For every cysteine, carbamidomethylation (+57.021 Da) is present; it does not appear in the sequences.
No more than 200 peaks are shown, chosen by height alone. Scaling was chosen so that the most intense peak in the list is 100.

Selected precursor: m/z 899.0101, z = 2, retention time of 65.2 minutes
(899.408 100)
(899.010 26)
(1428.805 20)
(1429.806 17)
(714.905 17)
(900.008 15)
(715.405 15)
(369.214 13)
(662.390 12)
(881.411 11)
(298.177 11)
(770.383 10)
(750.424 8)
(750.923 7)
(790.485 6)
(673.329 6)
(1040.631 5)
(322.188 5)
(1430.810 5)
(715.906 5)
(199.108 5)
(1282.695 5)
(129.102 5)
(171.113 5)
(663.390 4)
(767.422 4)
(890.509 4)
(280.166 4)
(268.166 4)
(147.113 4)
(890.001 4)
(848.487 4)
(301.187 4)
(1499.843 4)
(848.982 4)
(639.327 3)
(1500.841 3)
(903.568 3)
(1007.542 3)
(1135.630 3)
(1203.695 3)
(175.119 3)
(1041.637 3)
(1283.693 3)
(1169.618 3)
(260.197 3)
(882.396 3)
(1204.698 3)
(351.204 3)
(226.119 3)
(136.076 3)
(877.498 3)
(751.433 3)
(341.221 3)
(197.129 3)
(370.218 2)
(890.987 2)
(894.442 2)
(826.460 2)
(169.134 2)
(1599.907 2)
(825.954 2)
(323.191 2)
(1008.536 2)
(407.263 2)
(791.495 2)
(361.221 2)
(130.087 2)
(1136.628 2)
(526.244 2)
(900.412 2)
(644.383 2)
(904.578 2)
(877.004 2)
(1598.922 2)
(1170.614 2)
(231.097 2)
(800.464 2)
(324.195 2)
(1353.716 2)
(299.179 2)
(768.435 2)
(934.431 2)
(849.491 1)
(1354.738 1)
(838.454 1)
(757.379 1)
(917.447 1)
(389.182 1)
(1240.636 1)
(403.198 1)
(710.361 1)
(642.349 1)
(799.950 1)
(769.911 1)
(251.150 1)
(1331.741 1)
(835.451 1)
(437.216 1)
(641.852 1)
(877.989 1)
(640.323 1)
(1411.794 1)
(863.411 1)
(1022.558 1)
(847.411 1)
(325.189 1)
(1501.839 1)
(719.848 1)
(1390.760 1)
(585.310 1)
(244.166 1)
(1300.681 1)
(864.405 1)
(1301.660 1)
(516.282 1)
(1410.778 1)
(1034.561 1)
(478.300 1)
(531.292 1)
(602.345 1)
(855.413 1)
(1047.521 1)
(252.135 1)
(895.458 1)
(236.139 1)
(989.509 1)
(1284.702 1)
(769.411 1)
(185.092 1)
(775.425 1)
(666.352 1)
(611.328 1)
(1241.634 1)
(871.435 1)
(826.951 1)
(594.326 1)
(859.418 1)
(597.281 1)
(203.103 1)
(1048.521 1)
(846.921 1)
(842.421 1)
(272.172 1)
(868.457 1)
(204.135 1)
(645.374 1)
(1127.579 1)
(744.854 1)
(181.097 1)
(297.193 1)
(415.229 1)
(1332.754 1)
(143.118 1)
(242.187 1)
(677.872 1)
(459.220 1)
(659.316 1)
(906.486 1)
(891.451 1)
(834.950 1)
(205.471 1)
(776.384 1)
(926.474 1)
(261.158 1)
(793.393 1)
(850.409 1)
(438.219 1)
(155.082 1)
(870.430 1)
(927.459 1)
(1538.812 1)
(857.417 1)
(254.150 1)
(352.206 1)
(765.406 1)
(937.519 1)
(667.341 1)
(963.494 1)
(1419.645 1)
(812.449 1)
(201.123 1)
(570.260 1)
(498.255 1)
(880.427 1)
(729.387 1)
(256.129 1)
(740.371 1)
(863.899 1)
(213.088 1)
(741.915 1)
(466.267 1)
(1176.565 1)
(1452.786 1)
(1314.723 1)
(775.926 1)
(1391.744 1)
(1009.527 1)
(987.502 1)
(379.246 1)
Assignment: TPVAPQYHLKPSAFLK
Reliability: 0.99
Alternatives: n/a
Bonds covered: 14 of 15 | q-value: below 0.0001 | Protein: NHS-like protein 1 (NHSL1, Q5SYE7) | Protein positions: 1106-1121 | Neutral mass: 1796.006 Da
Identified fragments: y1-H2O = 129.102, y1-NH3 = 130.087, Y immonium = 136.076, y1 = 147.113, PV-CO internal = 169.134, a2 = 171.113, b2-H2O = 181.097, PS internal = 185.092, PV internal = 197.129, b2 = 199.108, PQ internal = 226.119, y2-H2O = 242.187, HL internal = 251.150, PSA internal = 256.129, y2 = 260.197, FL internal = 261.158, PVA internal = 268.166, b3-H2O = 280.166, b3 = 298.177, b3 iso1 = 299.179, a4 = 341.221, b4-H2O = 351.204, b4-H2O iso1 = 352.206, b4 = 369.214, b4 iso1 = 370.218, HLK internal = 379.246, PQY internal = 389.182, PSAF internal = 403.198, y3 = 407.263, b5 = 466.267, y4 = 478.300, PSAFL internal = 516.282, PQYH internal = 526.244, b6 = 594.326, y10(2+) = 602.345, PQYHL internal = 639.327, y6-H2O = 644.383, y6 = 662.390, y6 iso1 = 663.390, y12(2+) = 714.905, y12(2+) iso1 = 715.405, y12(2+) iso2 = 715.906, b7-NH3 = 740.371, y13-NH3(2+) = 741.915, y13(2+) = 750.424, y13(2+) iso1 = 750.923, b7 = 757.379, PQYHLK internal = 767.422, b14(2+) = 769.411, b14(2+) iso1 = 769.911, y7 = 790.485, y7 iso1 = 791.495, y14(2+) = 799.950, b15(2+) = 825.954, b15(2+) iso1 = 826.460, y15(2+) = 848.487, y15(2+) iso1 = 848.982, y15(2+) iso2 = 849.491, precursor-H2O(2+) = 890.001, precursor-H2O(2+) iso1 = 890.509, b8 = 894.442, precursor(2+) = 899.010, y8 = 903.568, y8 iso1 = 904.578, b9-H2O = 989.509, b9 = 1007.542, b9 iso1 = 1008.536, y9 = 1040.631, y9 iso1 = 1041.637, b10 = 1135.630, b10 iso1 = 1136.628, y10 = 1203.695, y10 iso1 = 1204.698, y11-NH3 = 1314.723, y11 = 1331.741, y11 iso1 = 1332.754, b13 = 1390.760, y12-H2O = 1410.778, y12-NH3 = 1411.794, y12 = 1428.805, y12 iso1 = 1429.806, y12 iso2 = 1430.810, y13 = 1499.843, y13 iso1 = 1500.841, y13 iso2 = 1501.839, y14 = 1598.922

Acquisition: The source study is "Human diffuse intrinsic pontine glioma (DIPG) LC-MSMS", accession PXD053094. Sample species: Homo sapiens. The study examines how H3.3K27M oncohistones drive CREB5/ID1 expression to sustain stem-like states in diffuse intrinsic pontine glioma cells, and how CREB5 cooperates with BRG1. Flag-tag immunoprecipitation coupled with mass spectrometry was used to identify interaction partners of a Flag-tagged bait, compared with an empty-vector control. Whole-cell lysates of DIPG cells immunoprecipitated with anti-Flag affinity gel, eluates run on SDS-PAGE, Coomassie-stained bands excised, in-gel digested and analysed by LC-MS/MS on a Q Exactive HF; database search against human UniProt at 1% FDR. Protease: trypsin. The instrument in this experiment was Q Exactive HF; ions were fragmented by HCD.